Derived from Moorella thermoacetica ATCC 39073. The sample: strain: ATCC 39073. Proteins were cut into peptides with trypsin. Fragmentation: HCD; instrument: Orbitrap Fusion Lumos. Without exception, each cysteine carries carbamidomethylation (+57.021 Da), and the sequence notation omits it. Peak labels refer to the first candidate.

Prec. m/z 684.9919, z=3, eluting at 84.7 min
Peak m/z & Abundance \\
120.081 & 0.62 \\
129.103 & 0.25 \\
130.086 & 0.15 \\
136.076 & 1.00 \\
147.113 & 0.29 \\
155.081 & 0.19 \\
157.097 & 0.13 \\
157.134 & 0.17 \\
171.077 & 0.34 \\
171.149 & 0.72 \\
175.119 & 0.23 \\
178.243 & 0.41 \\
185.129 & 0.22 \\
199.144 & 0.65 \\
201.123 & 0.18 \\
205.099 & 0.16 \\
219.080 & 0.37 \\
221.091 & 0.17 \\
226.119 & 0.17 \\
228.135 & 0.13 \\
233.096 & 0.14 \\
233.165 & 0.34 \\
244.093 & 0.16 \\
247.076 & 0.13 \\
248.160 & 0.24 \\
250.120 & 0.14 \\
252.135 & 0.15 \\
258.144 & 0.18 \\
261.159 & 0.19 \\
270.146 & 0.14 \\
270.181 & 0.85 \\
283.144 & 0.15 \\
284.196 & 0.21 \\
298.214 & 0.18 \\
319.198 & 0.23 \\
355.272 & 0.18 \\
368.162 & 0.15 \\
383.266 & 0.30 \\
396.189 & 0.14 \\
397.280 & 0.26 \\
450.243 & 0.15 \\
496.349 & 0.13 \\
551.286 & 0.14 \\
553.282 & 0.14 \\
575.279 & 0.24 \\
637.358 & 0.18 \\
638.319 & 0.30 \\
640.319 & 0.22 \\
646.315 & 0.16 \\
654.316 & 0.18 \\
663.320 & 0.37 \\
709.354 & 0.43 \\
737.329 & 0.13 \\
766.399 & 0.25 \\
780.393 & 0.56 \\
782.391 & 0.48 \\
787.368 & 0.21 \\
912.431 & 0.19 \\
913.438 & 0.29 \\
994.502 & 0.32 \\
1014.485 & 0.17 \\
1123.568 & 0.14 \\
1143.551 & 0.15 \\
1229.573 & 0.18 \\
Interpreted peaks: immonium F 120.081 | y1-H2O 129.103 | y1-NH3 130.086 | immonium Y 136.076 | y1 147.113 | b2 221.091 | y2-H2O 258.144 | b3 368.162 | y7 575.279 | y8 646.315 | y15^2 737.329
ID: YGFLVDQYALNTAGGGAGEK and a sodium ion in place of a proton (+21.982 Da), position not fixed by the fragments
ID confidence: 0.40
Not ruled out: none of these [0.60]
Measured neutral mass: 2051.954 Da